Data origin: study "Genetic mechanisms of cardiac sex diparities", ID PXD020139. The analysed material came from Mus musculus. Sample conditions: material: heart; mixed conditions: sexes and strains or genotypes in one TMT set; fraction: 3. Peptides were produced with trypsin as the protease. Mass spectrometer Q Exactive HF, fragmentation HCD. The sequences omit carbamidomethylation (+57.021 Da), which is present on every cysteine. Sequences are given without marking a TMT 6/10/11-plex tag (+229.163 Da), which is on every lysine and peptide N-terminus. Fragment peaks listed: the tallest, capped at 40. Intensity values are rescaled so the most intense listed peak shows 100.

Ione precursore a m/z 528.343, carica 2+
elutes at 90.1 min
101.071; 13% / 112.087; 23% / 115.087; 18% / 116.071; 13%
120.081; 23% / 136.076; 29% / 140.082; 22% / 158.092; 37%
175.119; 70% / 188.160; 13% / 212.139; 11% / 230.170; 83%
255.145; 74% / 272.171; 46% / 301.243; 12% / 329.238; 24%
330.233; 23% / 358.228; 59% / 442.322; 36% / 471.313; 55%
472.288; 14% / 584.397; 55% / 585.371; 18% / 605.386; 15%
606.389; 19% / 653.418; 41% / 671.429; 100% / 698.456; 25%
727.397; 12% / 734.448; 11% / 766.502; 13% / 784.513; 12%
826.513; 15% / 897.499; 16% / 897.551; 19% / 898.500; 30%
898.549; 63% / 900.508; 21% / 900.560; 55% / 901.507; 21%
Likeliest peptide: QLLSIPR
Confidence in the match: 0.99
Chemical formula: C45[13C]4H87N12[15N]O12
Calculated monoisotopic mass: 1054.6702 Da
Explained intensity: 60%
Cleavages seen: 6 of 6
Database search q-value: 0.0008
Order not shown by the fragments: none
Annotated peaks: Imm-Q 101.071; Imm-R-NH3 112.087; y1-NH3 158.092; y1 175.119; intact tag 230.170; y2-NH3 255.145; y2 272.171; a1 330.233; b1 358.228; b2 471.313; y4 472.288; b3 584.397; y5 585.371; b4-H2O 653.418; b4 671.429; y6 698.456; b5-H2O 766.502; b5 784.513